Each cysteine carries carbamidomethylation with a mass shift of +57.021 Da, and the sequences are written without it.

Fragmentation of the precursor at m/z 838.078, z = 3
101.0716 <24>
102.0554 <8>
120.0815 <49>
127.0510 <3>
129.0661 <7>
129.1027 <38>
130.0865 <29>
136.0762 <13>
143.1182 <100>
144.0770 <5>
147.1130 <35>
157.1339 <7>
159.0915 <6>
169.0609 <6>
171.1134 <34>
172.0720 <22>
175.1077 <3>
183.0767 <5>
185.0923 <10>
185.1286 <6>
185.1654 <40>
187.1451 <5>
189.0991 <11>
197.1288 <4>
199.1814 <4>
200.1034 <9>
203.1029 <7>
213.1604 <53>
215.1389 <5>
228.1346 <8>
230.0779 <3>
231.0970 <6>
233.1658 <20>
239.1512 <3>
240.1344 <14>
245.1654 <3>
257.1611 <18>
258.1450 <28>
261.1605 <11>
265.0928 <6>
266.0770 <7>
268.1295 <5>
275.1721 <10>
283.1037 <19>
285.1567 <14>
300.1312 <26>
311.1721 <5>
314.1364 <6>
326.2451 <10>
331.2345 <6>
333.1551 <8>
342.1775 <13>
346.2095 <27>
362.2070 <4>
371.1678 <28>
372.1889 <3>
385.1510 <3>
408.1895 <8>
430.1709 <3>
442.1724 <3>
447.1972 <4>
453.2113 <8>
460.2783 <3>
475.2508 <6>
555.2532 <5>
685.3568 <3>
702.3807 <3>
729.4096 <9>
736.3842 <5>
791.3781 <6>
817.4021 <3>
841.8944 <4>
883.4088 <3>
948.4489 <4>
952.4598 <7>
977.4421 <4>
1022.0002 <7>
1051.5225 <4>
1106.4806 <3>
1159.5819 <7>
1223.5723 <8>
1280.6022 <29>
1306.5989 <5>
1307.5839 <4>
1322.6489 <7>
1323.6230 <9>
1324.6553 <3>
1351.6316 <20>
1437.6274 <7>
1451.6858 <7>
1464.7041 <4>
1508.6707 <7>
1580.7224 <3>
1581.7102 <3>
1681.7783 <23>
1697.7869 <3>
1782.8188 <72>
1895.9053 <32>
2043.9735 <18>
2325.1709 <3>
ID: GLNGQFLTTEEYWRDNLEAQK
Match probability: 99%
Mods: none
Theoretical neutral mass: 2511.2030 Da
Share of listed intensity explained: 64%
Backbone bonds with an ion: 17 of 20
Observed mass: 2511.212 Da
Order not fixed by the main ion series: G1-L2, W13-R14, N16-L17
Fragment annotation: y1 147.1130 | y2 275.1721 | y3 346.2095 | y4 475.2508 | y6 702.3807 | y7 817.4021 | y9 1159.5819 | y10 1322.6489 | y11 1451.6858 | y12 1580.7224 | y13 1681.7783 | y14 1782.8188 | y15 1895.9053 | y15++ 948.4489 | y16++ 1022.0002 | b2 171.1134 | b3 285.1567 | b4 342.1775 | y1-H2O 129.1027 | y1-NH3 130.0865 | y2-NH3 258.1450 | y6-NH3 685.3568 | y14-NH3++ 883.4088 | b3-NH3 268.1295 | b5-NH3 453.2113 | a2 143.1182 | a3 257.1611 | int(NG-CO) 144.0770 | int(NG) 172.0720 | int(TT-CO) 175.1077 | int(TT-H2O) 185.0923 | int(LT-CO) 187.1451 | int(LT-H2O) 197.1288 | int(AQ) 200.1034 | int(TT) 203.1029 | int(LT) 215.1389 | int(LN) 228.1346 | int(DN) 230.0779 | int(TE) 231.0970 | int(FL-CO) 233.1658 | int(FL) 261.1605 | int(NGQ) 300.1312 | int(GQF) 333.1551 | int(FLT) 362.2070 | int(NGQF) 447.1972 | immonium Q 101.0716 | immonium E 102.0554 | immonium F 120.0815 | immonium Y 136.0762 | immonium W 159.0915
Probable second peptide in the scan: VIIAGGDVDTFEEAIK [z=2] - b2 213.1604 | b3 326.2451 | y3 331.2345 | y4 460.2783 | y6 736.3842 | y8 952.4598 | y11 1223.5723 | y12 1280.6022 | y13 1351.6316

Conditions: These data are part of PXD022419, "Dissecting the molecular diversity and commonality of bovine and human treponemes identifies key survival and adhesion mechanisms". Recorded for this sample: material: cell pellet. Proteolysis was carried out with trypsin. Spectra were acquired on Q Exactive.